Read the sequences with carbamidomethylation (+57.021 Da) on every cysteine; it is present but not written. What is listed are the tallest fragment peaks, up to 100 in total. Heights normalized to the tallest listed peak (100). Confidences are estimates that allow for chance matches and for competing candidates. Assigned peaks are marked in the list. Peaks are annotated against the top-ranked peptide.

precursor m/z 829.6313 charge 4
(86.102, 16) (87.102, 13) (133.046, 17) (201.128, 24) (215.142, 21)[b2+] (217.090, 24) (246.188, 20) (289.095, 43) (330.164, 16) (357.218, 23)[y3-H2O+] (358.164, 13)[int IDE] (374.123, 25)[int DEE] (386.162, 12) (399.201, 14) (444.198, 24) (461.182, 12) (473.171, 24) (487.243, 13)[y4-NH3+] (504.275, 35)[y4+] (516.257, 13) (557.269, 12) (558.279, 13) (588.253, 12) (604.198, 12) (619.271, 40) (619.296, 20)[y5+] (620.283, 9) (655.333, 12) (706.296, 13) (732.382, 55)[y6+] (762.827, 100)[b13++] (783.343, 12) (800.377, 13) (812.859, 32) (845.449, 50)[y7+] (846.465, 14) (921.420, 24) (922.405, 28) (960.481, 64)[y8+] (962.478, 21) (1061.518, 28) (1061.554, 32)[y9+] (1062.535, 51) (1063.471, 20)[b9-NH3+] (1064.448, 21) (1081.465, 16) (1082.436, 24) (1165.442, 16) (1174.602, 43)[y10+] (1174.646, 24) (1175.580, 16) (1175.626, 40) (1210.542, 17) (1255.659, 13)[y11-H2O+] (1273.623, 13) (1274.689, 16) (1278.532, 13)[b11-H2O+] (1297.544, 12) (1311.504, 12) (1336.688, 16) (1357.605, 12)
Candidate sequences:
1. ITNDCPEHLESIDVMCQVLTDLIDEEVK	90%
Elemental formula: C139H227N35O52S3 | Calculated monoisotopic mass: 3314.5356 Da | Backbone bonds with an ion: 9 of 27 | From protein: Lysophospholipase-like protein 1 (LYPLAL1, Q5VWZ2) | Residues: 83-110 | Protein's organism: Homo sapiens | Precursor neutral mass: 3314.496 Da | Order taken from the database: I1-T2, N3-D13, V14-V18, E25-K28

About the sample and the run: Species of origin: Homo sapiens. One-shot shotgun proteome profiling of a human induced pluripotent stem cell line without prefractionation, using a long monolithic silica C18 capillary column and a long gradient. Measurements were made in triplicate to build a customised protein database. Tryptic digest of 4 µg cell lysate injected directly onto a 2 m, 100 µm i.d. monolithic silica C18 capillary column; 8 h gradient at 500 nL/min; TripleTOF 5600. Sample conditions: strain: 201B7 induced pluripotent stem cell line (passage 32); material: cell lysate tryptic digest. Enzymatic digestion was performed using trypsin. Source instrument: TripleTOF 5600.